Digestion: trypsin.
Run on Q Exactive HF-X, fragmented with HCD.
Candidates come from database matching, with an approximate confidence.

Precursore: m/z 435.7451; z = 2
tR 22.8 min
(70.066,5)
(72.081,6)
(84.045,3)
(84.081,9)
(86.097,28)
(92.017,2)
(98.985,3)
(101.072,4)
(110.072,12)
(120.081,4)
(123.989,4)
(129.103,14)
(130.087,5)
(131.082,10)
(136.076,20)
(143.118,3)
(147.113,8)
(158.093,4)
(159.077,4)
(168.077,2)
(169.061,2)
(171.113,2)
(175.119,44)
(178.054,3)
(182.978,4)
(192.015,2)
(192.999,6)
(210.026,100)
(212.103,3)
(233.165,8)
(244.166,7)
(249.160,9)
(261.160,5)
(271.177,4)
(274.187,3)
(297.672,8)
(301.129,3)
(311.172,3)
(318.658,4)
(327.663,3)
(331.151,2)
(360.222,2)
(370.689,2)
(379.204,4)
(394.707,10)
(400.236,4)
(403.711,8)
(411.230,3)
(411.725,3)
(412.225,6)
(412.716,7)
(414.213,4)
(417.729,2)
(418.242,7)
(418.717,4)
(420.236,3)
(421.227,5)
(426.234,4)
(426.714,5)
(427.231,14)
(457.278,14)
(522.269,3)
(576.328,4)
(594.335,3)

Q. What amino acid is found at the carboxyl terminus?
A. Lysine [K].

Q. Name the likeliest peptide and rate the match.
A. IYHPNVK
Confidence: almost certain, 99%

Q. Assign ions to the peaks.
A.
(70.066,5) immonium P
(72.081,6) immonium V
(84.045,3) unassigned
(84.081,9) immonium K-NH3
(86.097,28) immonium L/I
(92.017,2) unassigned
(98.985,3) unassigned
(101.072,4) unassigned
(110.072,12) immonium H
(120.081,4) unassigned
(123.989,4) unassigned
(129.103,14) y1-H2O+
(130.087,5) y1-NH3+
(131.082,10) unassigned
(136.076,20) immonium Y
(143.118,3) unassigned
(147.113,8) y1+
(158.093,4) unassigned
(159.077,4) unassigned
(168.077,2) unassigned
(169.061,2) unassigned
(171.113,2) unassigned
(175.119,44) unassigned
(178.054,3) unassigned
(182.978,4) unassigned
(192.015,2) unassigned
(192.999,6) unassigned
(210.026,100) unassigned
(212.103,3) unassigned
(233.165,8) unassigned
(244.166,7) unassigned
(249.160,9) a2+
(261.160,5) unassigned
(271.177,4) unassigned
(274.187,3) unassigned
(297.672,8) y5++
(301.129,3) unassigned
(311.172,3) PNV internal
(318.658,4) unassigned
(327.663,3) unassigned
(331.151,2) unassigned
(360.222,2) y3+
(370.689,2) y6-NH3++
(379.204,4) y6++
(394.707,10) unassigned
(400.236,4) unassigned
(403.711,8) unassigned
(411.230,3) unassigned
(411.725,3) unassigned
(412.225,6) unassigned
(412.716,7) unassigned
(414.213,4) b3+
(417.729,2) unassigned
(418.242,7) unassigned
(418.717,4) unassigned
(420.236,3) unassigned
(421.227,5) unassigned
(426.234,4) unassigned
(426.714,5) unassigned
(427.231,14) precursor-NH3++
(457.278,14) y4+
(522.269,3) unassigned
(576.328,4) unassigned
(594.335,3) y5+

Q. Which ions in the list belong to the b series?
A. b3.

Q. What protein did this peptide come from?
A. E2 ubiquitin-conjugating enzyme (Esi_0092_0089, D7G8X7), residues 72 to 78.